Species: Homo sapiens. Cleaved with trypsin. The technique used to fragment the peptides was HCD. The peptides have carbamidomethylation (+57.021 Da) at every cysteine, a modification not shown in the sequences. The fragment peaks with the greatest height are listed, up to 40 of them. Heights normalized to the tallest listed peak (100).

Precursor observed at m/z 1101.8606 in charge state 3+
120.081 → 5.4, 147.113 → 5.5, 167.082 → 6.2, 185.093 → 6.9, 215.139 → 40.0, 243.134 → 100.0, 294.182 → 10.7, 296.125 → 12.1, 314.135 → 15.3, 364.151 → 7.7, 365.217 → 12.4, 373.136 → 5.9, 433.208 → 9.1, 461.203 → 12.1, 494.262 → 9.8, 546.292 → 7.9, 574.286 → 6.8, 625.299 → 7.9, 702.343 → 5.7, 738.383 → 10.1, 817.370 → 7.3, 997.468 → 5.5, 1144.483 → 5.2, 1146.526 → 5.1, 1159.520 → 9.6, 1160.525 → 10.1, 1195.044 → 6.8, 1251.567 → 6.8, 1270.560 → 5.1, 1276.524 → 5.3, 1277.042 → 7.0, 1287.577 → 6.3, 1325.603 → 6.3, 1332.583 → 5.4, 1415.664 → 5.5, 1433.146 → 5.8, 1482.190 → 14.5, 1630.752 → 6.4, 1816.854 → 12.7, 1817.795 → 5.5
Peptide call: LEVPSEFLQDETVADTNKQYEELMEAFK
Posterior probability: 99%
Calculated mass: 3302.5541 Da
Mass error: +1.8 ppm
Protein match: Intraflagellar transport protein 81 homolog (IFT81, Q8WYA0)
Position in protein: 125-152
Neutral mass: 3302.560 Da
Residues whose order the peaks leave open: L1-E2, V3-P4, S5-F7, Q9-V13, A14-D15, T16-N17, Y20-E22
Ions assigned: 120.08 is imm(F); 147.11 is y1; 167.08 is internal-PS-H2O; 185.09 is internal-PS; 215.14 is a2; 243.13 is b2; 294.18 is y2; 296.13 is internal-PSE-H2O; 314.14 is internal-PSE; 364.15 is internal-SEF; 365.22 is y3; 373.14 is internal-QDE; 461.20 is internal-PSEF; 494.26 is y4; 574.29 is internal-PSEFL; 625.30 is y5; 702.34 is internal-PSEFLQ; 738.38 is y6; 1159.52 is y9; 1160.53 is y9 iso1; 1195.04 is y20^2; 1251.57 is y21^2; 1270.56 is b11-NH3; 1287.58 is y10; 1415.66 is y11; 1433.15 is y24^2; 1630.75 is y13; 1816.85 is y15